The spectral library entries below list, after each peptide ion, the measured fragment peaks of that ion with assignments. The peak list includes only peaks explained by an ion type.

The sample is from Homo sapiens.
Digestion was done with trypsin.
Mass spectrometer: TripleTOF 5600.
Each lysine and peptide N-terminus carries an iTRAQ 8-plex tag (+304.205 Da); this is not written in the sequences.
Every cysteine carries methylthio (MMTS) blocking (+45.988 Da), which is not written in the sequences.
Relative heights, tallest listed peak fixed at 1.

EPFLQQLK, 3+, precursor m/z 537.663
* 242.1490 0.04 <internal-LQ>
* 305.2102 0.12 <cleaved tag>
* 406.2540 0.04 <a1>
* 434.2525 1.00 <b1>
* 451.3173 0.67 <y1>
* 486.2713 0.04 <internal-PFLQ>
* 531.3053 0.19 <b2>
* 564.4058 0.15 <y2>
* 650.3716 0.08 <a3>
* 678.3730 0.38 <b3>
* 692.4586 0.08 <y3>
* 791.4603 0.08 <b4>
* 919.5131 0.05 <b5>
Match probability: 0.99